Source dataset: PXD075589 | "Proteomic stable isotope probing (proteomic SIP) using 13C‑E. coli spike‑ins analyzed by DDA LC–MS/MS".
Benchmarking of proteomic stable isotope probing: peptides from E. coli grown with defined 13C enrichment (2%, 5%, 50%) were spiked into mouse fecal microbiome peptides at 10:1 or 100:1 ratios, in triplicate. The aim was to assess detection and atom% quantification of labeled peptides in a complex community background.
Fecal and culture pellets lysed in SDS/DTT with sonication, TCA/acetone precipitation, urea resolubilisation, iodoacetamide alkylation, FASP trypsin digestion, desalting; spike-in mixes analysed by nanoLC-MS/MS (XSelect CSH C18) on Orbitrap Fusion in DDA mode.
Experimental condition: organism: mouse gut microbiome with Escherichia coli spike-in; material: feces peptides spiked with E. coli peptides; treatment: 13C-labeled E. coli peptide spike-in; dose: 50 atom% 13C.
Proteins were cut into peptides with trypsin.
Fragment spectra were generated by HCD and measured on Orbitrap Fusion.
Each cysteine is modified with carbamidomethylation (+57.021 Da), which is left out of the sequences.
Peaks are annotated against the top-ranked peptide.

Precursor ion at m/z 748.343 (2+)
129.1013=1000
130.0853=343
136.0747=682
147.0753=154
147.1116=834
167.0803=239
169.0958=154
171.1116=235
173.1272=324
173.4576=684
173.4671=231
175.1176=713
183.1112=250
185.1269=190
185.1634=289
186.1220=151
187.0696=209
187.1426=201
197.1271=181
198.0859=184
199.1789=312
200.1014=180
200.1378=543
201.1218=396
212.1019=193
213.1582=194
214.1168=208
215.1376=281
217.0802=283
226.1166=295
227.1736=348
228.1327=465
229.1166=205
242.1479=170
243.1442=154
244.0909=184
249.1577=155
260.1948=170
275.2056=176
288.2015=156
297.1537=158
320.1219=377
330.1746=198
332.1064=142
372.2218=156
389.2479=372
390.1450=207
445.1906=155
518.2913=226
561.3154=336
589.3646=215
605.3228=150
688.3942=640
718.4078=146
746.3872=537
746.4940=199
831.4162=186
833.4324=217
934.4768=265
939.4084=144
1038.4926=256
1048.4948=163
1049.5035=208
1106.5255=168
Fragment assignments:
m/z 147.11: y1
m/z 275.21: y2
m/z 389.25: y3
m/z 589.36: y5
m/z 718.41: y6
m/z 833.43: y7
m/z 934.48: y8
m/z 1049.50: y9
m/z 1106.53: y10
m/z 390.15: b3
m/z 129.10: y1-H2O
m/z 130.09: y1-NH3
m/z 372.22: y3-NH3
Rank 1: [Gln->pyro-Glu]-QMFGDTDETVNKK 0.99
Modifications: cyclisation to pyroglutamate on the N-terminus; Calculated mass: 1494.6661 Da; Matched intensity: 24%; Cleavages seen: 9 of 12; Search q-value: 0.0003; Order not fixed by the main ion series: Q1-F3, T9-V10